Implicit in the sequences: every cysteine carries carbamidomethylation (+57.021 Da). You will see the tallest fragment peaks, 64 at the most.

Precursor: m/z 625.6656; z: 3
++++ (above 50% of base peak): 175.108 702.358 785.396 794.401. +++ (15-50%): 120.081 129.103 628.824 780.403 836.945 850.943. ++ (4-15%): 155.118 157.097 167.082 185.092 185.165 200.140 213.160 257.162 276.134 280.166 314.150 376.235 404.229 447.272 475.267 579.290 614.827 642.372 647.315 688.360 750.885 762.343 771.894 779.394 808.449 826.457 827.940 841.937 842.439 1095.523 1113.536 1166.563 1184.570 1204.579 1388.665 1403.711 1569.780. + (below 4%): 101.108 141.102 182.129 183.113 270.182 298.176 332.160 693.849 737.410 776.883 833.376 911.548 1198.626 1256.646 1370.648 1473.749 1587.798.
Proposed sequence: KAGFAGDDAPRAVFPSIVG
Estimated confidence: 0.99
Calculated monoisotopic mass: 1873.9686 Da | Precursor mass error: +3.4 ppm | Intensity explained: 76% | Cleavages seen: 13 of 18 | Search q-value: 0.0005 | Specificity: one end was not made by the enzyme
Labelled peaks:
175.108 y2
200.140 b2
257.162 b3
404.229 b4
475.267 b5
647.315 b7
762.343 b8
833.376 b9
579.290 b12(2+)
1256.646 b13
628.824 b13(2+)
1403.711 b14
702.358 b14(2+)
750.885 b15(2+)
1587.798 b16
794.401 b16(2+)
850.943 b17(2+)
157.097 y2-H2O
270.182 y3-H2O
182.129 b2-H2O
183.113 b2-NH3
693.849 b14-NH3(2+)
1569.780 b16-H2O
785.396 b16-H2O(2+)
841.937 b17-H2O(2+)
101.108 a1
376.235 a4
447.272 a5
167.082 int. PS-H2O
185.092 int. PS
185.165 int. IV-CO
213.160 int. IV
276.134 int. AGF
280.166 int. PSI-H2O
298.176 int. PSI
314.150 int. FPS-H2O
332.160 int. FPS
120.081 immonium F
842.439 b17-H2O(2+) isotope

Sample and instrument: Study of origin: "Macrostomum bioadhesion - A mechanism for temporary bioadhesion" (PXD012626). The sample analysed here came from Macrostomum lignano. Sample details: strain: DV1; material: tail tissue; extract: deglycosylated. The proteins underwent Lys-N digestion. Run on Q Exactive, fragmented with HCD.